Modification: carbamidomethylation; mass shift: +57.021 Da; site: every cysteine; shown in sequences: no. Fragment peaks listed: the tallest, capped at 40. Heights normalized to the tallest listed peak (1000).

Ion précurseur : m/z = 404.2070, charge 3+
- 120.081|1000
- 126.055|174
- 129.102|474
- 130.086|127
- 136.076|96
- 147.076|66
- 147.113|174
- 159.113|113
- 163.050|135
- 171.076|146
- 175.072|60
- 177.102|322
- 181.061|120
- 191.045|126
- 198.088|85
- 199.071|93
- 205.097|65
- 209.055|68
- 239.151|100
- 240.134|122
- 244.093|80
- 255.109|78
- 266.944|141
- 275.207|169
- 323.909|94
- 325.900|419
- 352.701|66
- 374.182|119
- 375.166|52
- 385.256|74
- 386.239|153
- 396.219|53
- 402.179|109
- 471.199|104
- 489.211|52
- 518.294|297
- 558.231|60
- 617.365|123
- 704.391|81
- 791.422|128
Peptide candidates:
#1 QSGFSSVDQKK | very high, 99%
Molecular formula: C51H83N15O19
Mass error: +0.2 ppm
Intensity explained: 64%
Bonds covered: 6 of 10
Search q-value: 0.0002
Observed mass: 1209.599 Da
Identified fragments: 147.113 [y1], 275.207 [y2], 518.294 [y4], 617.365 [y5], 704.391 [y6], 352.701 [y6^2+], 791.422 [y7], 396.219 [y7^2+], 129.102 [y1-18], 130.086 [y1-17], 385.256 [y3-18], 386.239 [y3-17], 198.088 [b2-18], 199.071 [b2-17], 255.109 [b3-18], 402.179 [b4-18], 489.211 [b5-18], 147.076 [int SS-28], 175.072 [int SS], 177.102 [int GF-28], 205.097 [int GF], 244.093 [int DQ], 120.081 [immonium F]

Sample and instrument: Digestion enzyme: trypsin. Tandem mass spectra were obtained on Q Exactive.